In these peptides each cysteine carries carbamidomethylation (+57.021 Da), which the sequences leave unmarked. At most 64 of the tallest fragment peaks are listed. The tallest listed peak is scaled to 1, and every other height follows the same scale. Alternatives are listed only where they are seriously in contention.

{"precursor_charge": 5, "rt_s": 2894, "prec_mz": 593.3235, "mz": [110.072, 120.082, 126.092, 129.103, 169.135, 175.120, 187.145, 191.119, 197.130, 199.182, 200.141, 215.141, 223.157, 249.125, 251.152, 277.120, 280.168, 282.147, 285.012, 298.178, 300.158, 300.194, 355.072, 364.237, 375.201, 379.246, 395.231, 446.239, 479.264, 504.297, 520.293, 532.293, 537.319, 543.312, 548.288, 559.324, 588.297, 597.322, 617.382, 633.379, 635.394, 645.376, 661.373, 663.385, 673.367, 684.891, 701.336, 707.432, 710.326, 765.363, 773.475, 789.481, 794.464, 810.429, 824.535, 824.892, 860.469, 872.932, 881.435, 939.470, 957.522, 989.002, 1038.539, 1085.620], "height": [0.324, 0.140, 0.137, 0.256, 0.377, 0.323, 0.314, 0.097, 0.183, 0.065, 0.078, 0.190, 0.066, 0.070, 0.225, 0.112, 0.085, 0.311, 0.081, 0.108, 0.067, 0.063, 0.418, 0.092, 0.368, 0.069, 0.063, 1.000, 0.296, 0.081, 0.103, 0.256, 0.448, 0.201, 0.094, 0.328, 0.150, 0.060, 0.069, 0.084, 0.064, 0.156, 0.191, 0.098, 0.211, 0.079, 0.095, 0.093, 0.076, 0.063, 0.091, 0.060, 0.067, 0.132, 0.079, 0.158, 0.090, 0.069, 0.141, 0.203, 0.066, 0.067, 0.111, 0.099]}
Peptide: [Acetyl]-EKIHLKPVTLLTEQDHVEHNLAAER
Reliability: confident
Runners-up: none in contention
PTMs: acetylation on the N-terminus; Chemical formula: C130H212N38O41; Share of listed intensity explained: 62%; Bonds covered: 13 of 24; From protein: Acetyl-coenzyme A thioesterase (ACOT12, Q8WYK0); Observed mass: 2961.581 Da; Order not shown by the fragments: E1-K2, I3-L5, K6-L10, T12-D15, A23-E24
Peak assignments:
mz,ion
175.12,y1
375.20,y3
446.24,y4
559.32,y5
280.17,y5^2+
673.37,y6
810.43,y7
939.47,y8
1038.54,y9
588.30,y10^2+
824.89,y14^2+
881.44,y15^2+
300.16,b2
663.39,b5
701.34,y12-NH3^2+
765.36,y13-H2O^2+
282.15,b2-H2O
395.23,b3-H2O
532.29,b4-H2O
645.38,b5-H2O
773.48,b6-H2O
635.39,a5
169.14,int(PV-CO)
187.15,int(TL-CO)
197.13,int(PV)
215.14,int(TL)
223.16,int(IH-CO)
251.15,int(IH)
298.18,int(PVT)
364.24,int(IHL)
379.25,int(KIH)
110.07,imm(H)

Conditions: In terms of species, the sample is from Homo sapiens. Proteins were proteolysed with trypsin. The spectra were recorded with HCD fragmentation.